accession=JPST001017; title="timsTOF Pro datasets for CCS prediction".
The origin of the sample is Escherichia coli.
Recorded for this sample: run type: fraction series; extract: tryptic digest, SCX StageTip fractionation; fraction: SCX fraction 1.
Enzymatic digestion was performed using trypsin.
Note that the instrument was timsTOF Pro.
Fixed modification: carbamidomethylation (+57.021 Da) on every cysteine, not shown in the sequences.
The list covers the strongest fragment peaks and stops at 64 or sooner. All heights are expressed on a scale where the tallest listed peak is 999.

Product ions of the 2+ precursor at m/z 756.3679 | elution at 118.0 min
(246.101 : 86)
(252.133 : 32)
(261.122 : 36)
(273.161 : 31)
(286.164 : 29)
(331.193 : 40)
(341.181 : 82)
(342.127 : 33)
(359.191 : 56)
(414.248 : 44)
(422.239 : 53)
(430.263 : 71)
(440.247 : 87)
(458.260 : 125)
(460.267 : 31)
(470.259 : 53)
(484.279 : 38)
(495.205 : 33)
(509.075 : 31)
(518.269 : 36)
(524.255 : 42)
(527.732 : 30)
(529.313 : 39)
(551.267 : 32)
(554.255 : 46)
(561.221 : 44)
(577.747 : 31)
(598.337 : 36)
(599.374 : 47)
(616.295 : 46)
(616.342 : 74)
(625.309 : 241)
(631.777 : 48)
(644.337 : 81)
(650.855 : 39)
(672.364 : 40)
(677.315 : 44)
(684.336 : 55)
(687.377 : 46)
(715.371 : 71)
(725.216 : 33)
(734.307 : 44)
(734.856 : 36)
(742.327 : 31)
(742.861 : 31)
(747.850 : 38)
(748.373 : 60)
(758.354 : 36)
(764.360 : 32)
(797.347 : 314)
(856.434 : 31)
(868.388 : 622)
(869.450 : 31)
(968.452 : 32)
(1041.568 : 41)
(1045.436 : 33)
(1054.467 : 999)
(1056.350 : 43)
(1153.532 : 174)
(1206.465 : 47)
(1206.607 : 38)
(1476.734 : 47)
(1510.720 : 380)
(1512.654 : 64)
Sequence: TGSLVWAGDTYWR (99%)
Modified residues: none
Monoisotopic mass: 1510.7205 Da
Precursor error: +0.5 ppm
Intensity explained: 59%
Backbone bonds with an ion: 6 of 12
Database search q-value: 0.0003
Source protein: LPS-assembly protein LptD (lptD, Q8XA13)
Taxon: Escherichia coli
Precursor neutral mass: 1510.721 Da
Peak identities:
(246.101 : 86) ?
(252.133 : 32) ?
(261.122 : 36) ?
(273.161 : 31) ?
(286.164 : 29) ?
(331.193 : 40) a4
(341.181 : 82) b4-H2O
(342.127 : 33) ?
(359.191 : 56) b4
(414.248 : 44) ?
(422.239 : 53) ?
(430.263 : 71) a5
(440.247 : 87) b5-H2O
(458.260 : 125) b5
(460.267 : 31) ?
(470.259 : 53) ?
(484.279 : 38) ?
(495.205 : 33) ?
(509.075 : 31) ?
(518.269 : 36) ?
(524.255 : 42) y3
(527.732 : 30) y8++
(529.313 : 39) ?
(551.267 : 32) ?
(554.255 : 46) ?
(561.221 : 44) ?
(577.747 : 31) ?
(598.337 : 36) ?
(599.374 : 47) ?
(616.295 : 46) ?
(616.342 : 74) a6
(625.309 : 241) y4
(631.777 : 48) ?
(644.337 : 81) b6
(650.855 : 39) ?
(672.364 : 40) ?
(677.315 : 44) ?
(684.336 : 55) ?
(687.377 : 46) a7
(715.371 : 71) b7
(725.216 : 33) ?
(734.307 : 44) ?
(734.856 : 36) ?
(742.327 : 31) ?
(742.861 : 31) ?
(747.850 : 38) precursor-NH3++
(748.373 : 60) ?
(758.354 : 36) ?
(764.360 : 32) ?
(797.347 : 314) y6
(856.434 : 31) ?
(868.388 : 622) y7
(869.450 : 31) ?
(968.452 : 32) ?
(1041.568 : 41) ?
(1045.436 : 33) ?
(1054.467 : 999) y8
(1056.350 : 43) ?
(1153.532 : 174) y9
(1206.465 : 47) ?
(1206.607 : 38) ?
(1476.734 : 47) ?
(1510.720 : 380) ?
(1512.654 : 64) ?